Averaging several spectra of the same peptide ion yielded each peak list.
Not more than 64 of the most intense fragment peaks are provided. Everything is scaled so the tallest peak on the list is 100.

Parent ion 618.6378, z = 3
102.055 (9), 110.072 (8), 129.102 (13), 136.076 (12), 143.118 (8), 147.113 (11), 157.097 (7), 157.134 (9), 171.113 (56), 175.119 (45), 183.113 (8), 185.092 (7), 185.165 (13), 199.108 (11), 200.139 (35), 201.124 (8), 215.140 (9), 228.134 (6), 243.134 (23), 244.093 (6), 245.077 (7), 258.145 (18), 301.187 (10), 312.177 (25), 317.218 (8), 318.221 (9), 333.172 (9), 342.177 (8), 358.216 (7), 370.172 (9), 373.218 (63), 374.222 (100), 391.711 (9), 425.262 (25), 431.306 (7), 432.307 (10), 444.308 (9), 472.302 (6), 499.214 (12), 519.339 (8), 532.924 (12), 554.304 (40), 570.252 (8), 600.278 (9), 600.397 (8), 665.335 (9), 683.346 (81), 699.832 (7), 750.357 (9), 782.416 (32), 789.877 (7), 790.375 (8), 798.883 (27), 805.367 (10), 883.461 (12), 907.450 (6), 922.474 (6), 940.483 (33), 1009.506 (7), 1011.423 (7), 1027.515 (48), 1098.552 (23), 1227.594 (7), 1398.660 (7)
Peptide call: LGSPTGNEASGTVEEIHR (99%)
PTMs: none
Theoretical neutral mass: 1852.8915 Da
Share of listed intensity explained: 65%
Bond coverage: 15 of 17
Ion assignments: [(102.06, "imm E"), (110.07, "imm H"), (143.12, "a2"), (157.10, "internal SP-CO"), (171.11, "b2"), (175.12, "y1"), (183.11, "internal TV-H2O"), (185.09, "internal SP"), (199.11, "internal PT"), (201.12, "internal TV"), (215.14, "internal EI-CO"), (243.13, "internal EI"), (244.09, "internal NE"), (258.15, "b3"), (312.18, "y2"), (333.17, "y5-H2O++"), (342.18, "y5++"), (370.17, "internal PTGN"), (391.71, "y6++"), (425.26, "y3"), (499.21, "internal PTGNE"), (532.92, "y15+++"), (554.30, "y4"), (570.25, "internal PTGNEA"), (665.34, "y5-H2O"), (683.35, "y5"), (699.83, "y13++"), (750.36, "y14++"), (782.42, "y6"), (789.88, "y15-H2O++"), (790.38, "y15-NH3++"), (798.88, "y15++"), (883.46, "y7"), (922.47, "y8-H2O"), (940.48, "y8"), (1009.51, "y9-H2O"), (1027.52, "y9"), (1098.55, "y10"), (1227.59, "y11"), (1398.66, "y13")]

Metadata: Material from Escherichia coli was analysed. Fragmentation = HCD.